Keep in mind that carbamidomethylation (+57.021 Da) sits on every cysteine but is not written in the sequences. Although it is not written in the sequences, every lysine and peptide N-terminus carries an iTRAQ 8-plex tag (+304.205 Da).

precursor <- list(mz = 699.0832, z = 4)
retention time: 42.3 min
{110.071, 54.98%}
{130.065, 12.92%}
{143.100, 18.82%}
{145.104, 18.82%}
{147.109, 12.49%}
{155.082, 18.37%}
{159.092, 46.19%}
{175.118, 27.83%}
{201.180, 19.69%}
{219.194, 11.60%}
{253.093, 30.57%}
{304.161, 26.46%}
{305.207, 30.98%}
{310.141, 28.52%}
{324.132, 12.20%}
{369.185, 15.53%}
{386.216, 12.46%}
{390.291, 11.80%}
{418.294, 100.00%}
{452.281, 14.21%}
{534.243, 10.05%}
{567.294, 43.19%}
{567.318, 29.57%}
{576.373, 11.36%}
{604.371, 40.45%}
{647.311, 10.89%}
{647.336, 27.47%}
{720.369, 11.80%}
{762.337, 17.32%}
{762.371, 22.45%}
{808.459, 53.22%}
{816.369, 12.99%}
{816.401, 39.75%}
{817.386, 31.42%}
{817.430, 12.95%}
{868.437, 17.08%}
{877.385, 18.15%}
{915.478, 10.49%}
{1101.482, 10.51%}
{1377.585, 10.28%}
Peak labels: 175.118 is y1 +R | 304.161 is y2 +E | 534.243 is y4 +TE | 647.336 is y5 +I | 762.371 is y6 +D | 877.385 is y7 +D | 1101.482 is y9 +SH | 1377.585 is y11 +FE | 418.294 is b1 +I | 604.371 is b2 +W | 808.459 is b4 +FG | 576.373 is a2 | 253.093 is int(HD) | 110.071 is H immonium | 159.092 is W immonium
Rank 1: IWFGIATAHDFESHDDITEER
Confidence: 99%
Alternatives: none
Mods: only the fixed ones
Theoretical neutral mass: 2792.3349 Da
Explained intensity: 51%
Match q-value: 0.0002
Order not shown by the fragments: F3-G4, I5-D10, F11-E12, S13-H14, T18-E19

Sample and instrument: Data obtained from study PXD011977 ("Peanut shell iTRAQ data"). Sample source (organism): Arachis hypogaea. Sample details: run type: fraction series; material: shell; extract: high-pH reversed-phase peptide fraction; itraq channels: mixed treatment conditions. The peptides come from proteins digested with trypsin. MS used: TripleTOF 5600.